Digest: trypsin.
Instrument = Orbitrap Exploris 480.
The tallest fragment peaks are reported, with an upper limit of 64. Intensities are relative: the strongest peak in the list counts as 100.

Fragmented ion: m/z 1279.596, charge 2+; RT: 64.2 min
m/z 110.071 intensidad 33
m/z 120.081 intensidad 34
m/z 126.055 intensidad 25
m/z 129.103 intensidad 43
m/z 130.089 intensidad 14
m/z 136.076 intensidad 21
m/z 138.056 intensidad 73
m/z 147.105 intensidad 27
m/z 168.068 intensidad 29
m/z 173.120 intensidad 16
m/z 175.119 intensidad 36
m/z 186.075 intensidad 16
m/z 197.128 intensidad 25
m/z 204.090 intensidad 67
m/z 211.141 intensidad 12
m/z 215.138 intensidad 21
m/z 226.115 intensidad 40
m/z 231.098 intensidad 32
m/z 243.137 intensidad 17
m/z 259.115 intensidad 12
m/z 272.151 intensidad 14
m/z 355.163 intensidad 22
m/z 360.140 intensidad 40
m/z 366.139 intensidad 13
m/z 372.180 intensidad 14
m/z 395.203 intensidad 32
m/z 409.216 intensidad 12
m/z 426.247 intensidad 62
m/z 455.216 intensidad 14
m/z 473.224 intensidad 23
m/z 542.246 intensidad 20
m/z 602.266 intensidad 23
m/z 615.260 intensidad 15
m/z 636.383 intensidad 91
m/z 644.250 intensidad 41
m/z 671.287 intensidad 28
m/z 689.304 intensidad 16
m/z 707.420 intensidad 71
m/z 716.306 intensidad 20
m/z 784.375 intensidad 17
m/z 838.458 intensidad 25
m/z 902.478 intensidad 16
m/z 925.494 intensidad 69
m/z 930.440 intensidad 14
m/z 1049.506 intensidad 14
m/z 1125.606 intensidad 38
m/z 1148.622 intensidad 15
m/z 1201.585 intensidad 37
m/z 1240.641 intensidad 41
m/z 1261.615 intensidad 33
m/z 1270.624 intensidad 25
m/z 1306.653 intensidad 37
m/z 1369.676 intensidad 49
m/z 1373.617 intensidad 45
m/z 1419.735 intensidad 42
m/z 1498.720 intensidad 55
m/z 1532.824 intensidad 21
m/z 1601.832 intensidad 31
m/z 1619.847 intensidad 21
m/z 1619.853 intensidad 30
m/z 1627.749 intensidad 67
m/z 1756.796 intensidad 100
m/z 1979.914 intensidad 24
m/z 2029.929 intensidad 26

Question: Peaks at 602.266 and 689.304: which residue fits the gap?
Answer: Difference 87.038, in line with serine (S) (residue mass 87.032).

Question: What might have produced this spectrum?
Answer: TEELESIEEEEDSLSMAPLPGPR
Estimated confidence: 0.99

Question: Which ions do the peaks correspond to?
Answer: 175.12: y1; 426.25: y4; 636.38: y6; 707.42: y7; 838.46: y8; 925.49: y9; 1125.61: y11; 1240.64: y12; 1369.68: y13; 1498.72: y14; 1627.75: y15; 1756.80: y16; 231.10: b2; 360.14: b3; 473.22: b4; 602.27: b5; 689.30: b6; 409.22: y4-NH3; 455.22: b4-H2O; 671.29: b6-H2O; 784.38: b7-H2O

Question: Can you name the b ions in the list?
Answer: b2, b3, b4, b5 and b6.

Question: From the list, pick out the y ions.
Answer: y1, y4, y6, y7, y8, y9, y11, y12, y13, y14, y15 and y16.

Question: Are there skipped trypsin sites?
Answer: No, none.